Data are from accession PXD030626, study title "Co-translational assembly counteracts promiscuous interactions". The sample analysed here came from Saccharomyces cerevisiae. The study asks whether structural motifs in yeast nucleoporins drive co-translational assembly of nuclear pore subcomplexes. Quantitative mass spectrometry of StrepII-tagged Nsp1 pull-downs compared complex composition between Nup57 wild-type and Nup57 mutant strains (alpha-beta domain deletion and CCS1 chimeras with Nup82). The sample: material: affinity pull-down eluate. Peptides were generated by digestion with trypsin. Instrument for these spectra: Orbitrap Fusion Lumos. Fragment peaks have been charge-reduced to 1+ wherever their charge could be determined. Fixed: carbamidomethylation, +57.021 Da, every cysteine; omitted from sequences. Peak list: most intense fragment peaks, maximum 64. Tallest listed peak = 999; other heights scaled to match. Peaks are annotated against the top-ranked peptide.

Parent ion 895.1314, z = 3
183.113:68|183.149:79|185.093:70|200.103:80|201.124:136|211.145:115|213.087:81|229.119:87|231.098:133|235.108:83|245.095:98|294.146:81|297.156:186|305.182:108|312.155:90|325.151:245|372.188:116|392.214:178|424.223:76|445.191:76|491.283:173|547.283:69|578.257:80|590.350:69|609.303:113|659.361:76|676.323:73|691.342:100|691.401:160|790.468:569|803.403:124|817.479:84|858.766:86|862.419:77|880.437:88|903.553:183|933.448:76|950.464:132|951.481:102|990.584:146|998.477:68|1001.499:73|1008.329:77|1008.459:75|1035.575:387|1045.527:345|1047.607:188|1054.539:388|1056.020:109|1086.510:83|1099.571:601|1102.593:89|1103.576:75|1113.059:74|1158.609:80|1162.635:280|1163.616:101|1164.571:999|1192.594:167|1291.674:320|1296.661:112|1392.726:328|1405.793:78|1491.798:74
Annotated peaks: y3 +SAK 305.182; y4 +S 392.214; y5 +V 491.283; y6 +V 590.350; y7 +T 691.401; y8 +V 790.468; y9 +I 903.553; y10 +S 990.584; y11 +G 1047.607; y12 +D 1162.635; y15 +VTE 1491.798; b4 325.151; b5 +V 424.223; b11 950.464; b13 +IE 1192.594; b14 +V 1291.674; b15 +T 1392.726; y2-NH3 201.124; y19-NH3 2+ 951.481; b7-NH3 578.257; b8-NH3 691.342; b11-NH3 933.448; a4 297.156; internal TE-H2O 213.087; internal EV 229.119; internal TE 231.098; internal VTED 445.191
Candidate: VD[-18.0106]GAVGNLGNAIEVTEDGSIVTVVSSAK, strong, 85%
PTMs: dehydration on D2
Molecular formula: C114H191N31O43
Calculated mass: 2682.3712 Da
Explained intensity: 45%
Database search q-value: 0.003
From protein: Large ribosomal subunit protein eL22B (RPL22B, P56628)
Species: Saccharomyces cerevisiae
Observed mass: 2682.372 Da